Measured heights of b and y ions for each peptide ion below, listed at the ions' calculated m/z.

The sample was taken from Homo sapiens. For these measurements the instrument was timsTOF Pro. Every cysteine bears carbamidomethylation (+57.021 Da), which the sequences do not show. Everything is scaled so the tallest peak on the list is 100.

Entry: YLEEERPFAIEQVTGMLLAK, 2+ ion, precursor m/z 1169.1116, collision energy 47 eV
218.150	100	y2+
331.234	52	y3+
444.318	46	y4+
632.380	67	y6+
664.282	15	b5+
733.428	33	y7+
820.384	40	b6+
1064.505	57	b8+
1248.626	33	b10+
1273.718	36	y12+
1377.668	37	b11+

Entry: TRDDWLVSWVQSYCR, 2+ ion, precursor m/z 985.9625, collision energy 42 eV
373.183	100	b3+
488.210	45	b4+
585.245	90	y4+
713.304	88	y5+
973.474	41	b8+
1085.483	20	y8+
1386.680	20	b11+
1483.715	69	y11+

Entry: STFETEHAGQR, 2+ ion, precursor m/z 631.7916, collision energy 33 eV
360.199	46	y3+
431.236	42	y4+
465.198	48	b4+
566.246	14	b5+
568.295	87	y5+
695.288	21	b6+
697.338	32	y6+
798.385	100	y7+
832.347	39	b7+
903.384	38	b8+
927.428	14	y8+
1074.496	15	y9+
1175.544	8	y10+

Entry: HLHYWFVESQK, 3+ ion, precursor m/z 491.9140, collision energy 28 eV
251.150	29	b2+
275.171	45	y2+
276.140	40	b4++
362.203	81	y3+
369.180	41	b5++
369.195	45	y6++
388.209	53	b3+
442.714	23	b6++
491.246	100	y4+
492.248	37	b7++
551.273	66	b4+
556.769	28	b8++
590.314	57	y5+
612.296	18	y9++
664.315	28	b10++
737.352	45	b5+
737.383	57	y6+
884.420	30	b6+
923.462	15	y7+

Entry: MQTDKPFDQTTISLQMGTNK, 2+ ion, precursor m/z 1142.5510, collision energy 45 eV
260.106	16	b2+
361.154	51	b3+
476.181	91	b4+
550.265	60	y5+
604.276	76	b5+
678.324	32	y6+
701.329	47	b6+
791.408	59	y7+
848.397	75	b7+
878.440	35	y8+
963.424	100	b8+

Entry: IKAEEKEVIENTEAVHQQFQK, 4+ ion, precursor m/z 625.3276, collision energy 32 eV
313.223	96	b3+
408.212	69	y6++
414.727	66	b7++
422.240	13	y3+
464.261	86	b8++
493.264	13	y8++
520.803	79	b9++
550.298	78	y4+
557.786	71	y9++
571.309	77	b5+
608.309	100	y10++
665.331	35	y11++
678.357	27	y5+
699.404	90	b6+
729.852	18	y12++
786.394	79	y13++
792.909	81	b14++
815.416	61	y6+
828.446	51	b7+
842.444	13	b15++
914.484	47	y7+
927.515	60	b8+
985.521	56	y8+
1040.599	47	b9+
1112.566	52	b19++
1114.564	30	y9+
1215.612	86	y10+

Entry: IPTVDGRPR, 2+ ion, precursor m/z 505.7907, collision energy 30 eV
272.172	31	y2+
312.192	22	b3+
428.273	25	y3+
485.294	100	y4+
526.287	57	b5+
583.309	48	b6+
600.321	19	y5+
699.390	27	y6+
800.437	69	y7+
897.490	52	y8+